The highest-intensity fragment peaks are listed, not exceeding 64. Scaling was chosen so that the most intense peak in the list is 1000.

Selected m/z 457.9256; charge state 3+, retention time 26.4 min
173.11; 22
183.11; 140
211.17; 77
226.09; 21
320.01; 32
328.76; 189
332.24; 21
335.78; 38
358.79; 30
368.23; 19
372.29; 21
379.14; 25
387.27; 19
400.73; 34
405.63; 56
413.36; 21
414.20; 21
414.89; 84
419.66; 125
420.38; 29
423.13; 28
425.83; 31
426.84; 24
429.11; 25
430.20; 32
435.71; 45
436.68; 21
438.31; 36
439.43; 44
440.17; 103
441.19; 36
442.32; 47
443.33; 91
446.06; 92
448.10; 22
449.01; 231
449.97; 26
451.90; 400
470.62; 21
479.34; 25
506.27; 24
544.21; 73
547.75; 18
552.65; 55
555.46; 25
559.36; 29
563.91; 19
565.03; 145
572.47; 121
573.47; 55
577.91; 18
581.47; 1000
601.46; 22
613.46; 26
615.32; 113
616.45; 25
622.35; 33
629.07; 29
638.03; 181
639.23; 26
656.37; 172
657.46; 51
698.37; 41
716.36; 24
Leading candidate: PIGFEATPVKANK
P(correct): 99%
Share of listed intensity explained: 57%
Cleavages seen: 7 of 12
Observed mass: 1370.755 Da
Termini: one end was not made by the enzyme
Residues the ladder does not order: G3-E5, V9-K10, A11-K13
Peak annotations: y3 (332.24) | y5 (559.36) | y6 (656.37) | y6^2 (328.76) | y8^2 (414.89) | y11^2 (581.47) | y12^2 (638.03) | b2 (211.17) | b5 (544.21) | b6 (615.32) | b7 (716.36) | y11-H2O^2 (572.47) | a2 (183.11) | parent-H2O^3 (451.90) | b6+i (616.45) | y6+i (657.46)

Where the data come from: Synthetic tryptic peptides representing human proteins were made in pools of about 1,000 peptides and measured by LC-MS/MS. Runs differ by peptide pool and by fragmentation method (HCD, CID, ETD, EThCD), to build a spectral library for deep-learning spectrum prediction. The sample: run type: standard; material: synthetic tryptic peptide pool. Instrument: Orbitrap Fusion ETD, CID. Expect fragment mass errors of up to 0.5 m/z. No biological sample was used; the peptides were synthesised.